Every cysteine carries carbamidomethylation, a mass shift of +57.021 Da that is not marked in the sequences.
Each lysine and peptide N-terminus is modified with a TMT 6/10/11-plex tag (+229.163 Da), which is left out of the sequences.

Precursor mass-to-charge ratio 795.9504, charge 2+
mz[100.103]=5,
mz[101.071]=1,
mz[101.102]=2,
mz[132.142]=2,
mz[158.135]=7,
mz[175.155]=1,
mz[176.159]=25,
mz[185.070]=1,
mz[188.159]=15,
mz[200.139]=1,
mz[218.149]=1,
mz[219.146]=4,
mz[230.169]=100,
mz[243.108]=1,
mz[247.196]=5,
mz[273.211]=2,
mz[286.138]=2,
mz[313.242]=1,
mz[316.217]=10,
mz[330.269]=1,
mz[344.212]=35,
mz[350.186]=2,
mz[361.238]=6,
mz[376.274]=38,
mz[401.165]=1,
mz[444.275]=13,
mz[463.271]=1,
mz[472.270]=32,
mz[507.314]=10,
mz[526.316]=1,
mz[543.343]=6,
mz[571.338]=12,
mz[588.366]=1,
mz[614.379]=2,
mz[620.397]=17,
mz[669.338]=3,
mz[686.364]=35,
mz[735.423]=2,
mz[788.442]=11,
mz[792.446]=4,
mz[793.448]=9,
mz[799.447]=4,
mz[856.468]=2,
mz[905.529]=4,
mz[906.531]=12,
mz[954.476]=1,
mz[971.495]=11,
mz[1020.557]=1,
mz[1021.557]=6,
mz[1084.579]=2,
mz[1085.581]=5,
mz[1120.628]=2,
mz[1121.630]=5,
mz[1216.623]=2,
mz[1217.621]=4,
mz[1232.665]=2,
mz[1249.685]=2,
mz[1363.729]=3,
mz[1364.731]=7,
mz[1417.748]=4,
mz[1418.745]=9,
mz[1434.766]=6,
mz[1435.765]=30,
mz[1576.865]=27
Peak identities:
376.274	y1
507.314	y2
620.397	y3
735.423	y4
792.446	y5
905.529	y6
1020.557	y7
344.212	b1
472.270	b2
571.338	b3
686.364	b4
799.447	b5
856.468	b6
971.495	b7
1084.579	b8
669.338	b4-NH3
954.476	b7-NH3
316.217	a1
444.275	a2
543.343	a3
286.138	DLG internal
401.165	DLGD internal
101.071	Q immonium
230.169	tag ion
Likeliest peptide: NQVDLGDLMK
Confidence: 99%
Modified residues: only the fixed ones
Molecular formula: C63[13C]8H121N15[15N]2O21S
Calculated monoisotopic mass: 1589.8853 Da
Matched intensity: 60%
Bond coverage: 9 of 9
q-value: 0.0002

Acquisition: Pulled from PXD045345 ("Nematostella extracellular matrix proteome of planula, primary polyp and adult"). Sample organism: Nematostella vectensis. Mesoglea decellularized with N-lauryl-sarcosinate and water washes; proteins solubilized in 1 M DTT at 90 °C, TCA precipitated, SP3 trypsin digestion, TMT10plex labelling pooled as TMT9plex, offline high pH RP fractionation, LC-MS/MS on Q Exactive. The sample: material: decellularized mesoglea (extracellular matrix). The proteins were cleaved with trypsin. Mass spectrometer: Q Exactive.